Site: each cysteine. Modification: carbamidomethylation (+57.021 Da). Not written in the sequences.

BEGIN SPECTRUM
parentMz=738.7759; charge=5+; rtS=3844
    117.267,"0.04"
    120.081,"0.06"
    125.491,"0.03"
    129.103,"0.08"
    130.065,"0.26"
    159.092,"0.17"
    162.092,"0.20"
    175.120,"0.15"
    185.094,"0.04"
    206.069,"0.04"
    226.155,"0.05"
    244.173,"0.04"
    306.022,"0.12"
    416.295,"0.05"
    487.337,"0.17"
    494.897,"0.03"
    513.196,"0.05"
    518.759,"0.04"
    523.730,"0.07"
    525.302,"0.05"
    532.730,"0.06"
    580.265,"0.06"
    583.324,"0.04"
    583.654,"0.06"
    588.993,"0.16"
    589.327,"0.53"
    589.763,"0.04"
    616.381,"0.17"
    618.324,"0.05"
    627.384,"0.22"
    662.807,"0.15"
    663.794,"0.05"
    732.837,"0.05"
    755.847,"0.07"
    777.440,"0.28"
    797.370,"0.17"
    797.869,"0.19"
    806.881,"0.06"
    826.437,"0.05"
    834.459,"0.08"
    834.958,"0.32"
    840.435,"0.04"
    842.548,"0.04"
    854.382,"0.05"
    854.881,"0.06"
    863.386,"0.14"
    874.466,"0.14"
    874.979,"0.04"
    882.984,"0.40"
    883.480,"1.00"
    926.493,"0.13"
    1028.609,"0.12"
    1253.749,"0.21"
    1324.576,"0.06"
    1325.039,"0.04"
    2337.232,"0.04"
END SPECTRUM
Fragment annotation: no assignments
Proposed peptides: unassigned
Measured neutral mass: 3688.843 Da

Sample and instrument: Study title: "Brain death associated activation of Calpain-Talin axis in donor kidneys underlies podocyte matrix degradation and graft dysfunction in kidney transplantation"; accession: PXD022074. Derived from Homo sapiens. Experimental condition: run type: fraction series; material: kidney cortex biopsy, pooled; fraction: gel slice 20. Proteins were subjected to digestion with trypsin. Data acquired on Q Exactive HF.